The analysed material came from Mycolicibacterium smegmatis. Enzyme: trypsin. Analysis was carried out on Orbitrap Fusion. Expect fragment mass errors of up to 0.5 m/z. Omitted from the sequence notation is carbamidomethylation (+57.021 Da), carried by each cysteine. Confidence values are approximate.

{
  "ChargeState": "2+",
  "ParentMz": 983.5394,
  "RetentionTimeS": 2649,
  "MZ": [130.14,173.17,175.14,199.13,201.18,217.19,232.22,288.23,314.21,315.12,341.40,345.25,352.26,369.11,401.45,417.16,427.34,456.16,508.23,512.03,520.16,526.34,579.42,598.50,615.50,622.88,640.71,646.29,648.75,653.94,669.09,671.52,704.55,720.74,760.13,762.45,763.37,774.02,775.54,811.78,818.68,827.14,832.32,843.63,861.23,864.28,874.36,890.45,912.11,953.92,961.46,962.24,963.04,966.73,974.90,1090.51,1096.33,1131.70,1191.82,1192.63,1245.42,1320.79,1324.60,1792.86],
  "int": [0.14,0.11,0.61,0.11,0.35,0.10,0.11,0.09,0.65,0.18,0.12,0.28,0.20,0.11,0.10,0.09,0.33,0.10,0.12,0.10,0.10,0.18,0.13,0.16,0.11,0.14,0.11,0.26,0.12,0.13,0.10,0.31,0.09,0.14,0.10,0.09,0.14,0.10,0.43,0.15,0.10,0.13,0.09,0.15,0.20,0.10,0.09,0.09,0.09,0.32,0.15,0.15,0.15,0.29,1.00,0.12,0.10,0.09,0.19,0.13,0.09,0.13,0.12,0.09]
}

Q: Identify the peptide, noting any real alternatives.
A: SILLVVHTGRDEATEVAR [99%]

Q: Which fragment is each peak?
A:
mz,ion
173.17,a2
175.14,y1
201.18,b2
314.21,b3
345.25,y3
427.34,b4
526.34,b5
646.29,y6
671.52,y12^2
762.45,b7
775.54,y7
827.14,y15^2
861.23,b16^2
890.45,y8
974.90,prec-H2O^2
1191.82,b11
1192.63,b11 iso1
1320.79,b12

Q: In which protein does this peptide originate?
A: NAD kinase (ppnK, I7FN33), residues 6 to 23.